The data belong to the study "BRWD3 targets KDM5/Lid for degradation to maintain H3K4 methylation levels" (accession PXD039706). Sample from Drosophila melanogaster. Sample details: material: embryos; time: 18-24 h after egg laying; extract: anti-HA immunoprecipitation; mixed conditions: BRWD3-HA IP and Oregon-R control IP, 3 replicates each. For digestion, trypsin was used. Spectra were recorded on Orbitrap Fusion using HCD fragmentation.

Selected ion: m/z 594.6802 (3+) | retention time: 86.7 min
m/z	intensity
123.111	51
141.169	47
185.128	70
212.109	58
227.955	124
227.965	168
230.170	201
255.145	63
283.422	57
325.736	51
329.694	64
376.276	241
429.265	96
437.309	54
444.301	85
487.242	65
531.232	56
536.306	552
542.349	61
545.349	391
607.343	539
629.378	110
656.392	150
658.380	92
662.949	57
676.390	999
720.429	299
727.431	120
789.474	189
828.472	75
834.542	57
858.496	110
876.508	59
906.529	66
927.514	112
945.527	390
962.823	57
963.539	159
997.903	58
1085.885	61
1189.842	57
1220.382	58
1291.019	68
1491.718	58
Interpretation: (+229.16)-TLTMISSVLAC(+57.02)K(+229.16)
Confidence in the match: 0.99
Modifications: a TMT 6/10/11-plex tag on the N-terminus, carbamidomethylation on C11 and a TMT 6/10/11-plex tag on K12
Molecular formula: C72[13C]8H142N16[15N]2O22S2
Theoretical neutral mass: 1781.0197 Da
Share of listed intensity explained: 68%
Cleavages seen: 10 of 11
Order not fixed by the main ion series: T1-L2
Peaks accounted for: 676.390 is b4+, 536.306 is y2+, 607.343 is y3+, 545.349 is b3+, 945.527 is b7-H2O+, 720.429 is y4+, 376.276 is y1+, 230.170 is intact tag, 789.474 is b5+, 963.539 is b7+, 858.496 is b6-H2O+, 658.380 is b4-H2O+, 444.301 is b2+, 185.128 is internal LA, 906.529 is y6+, 876.508 is b6+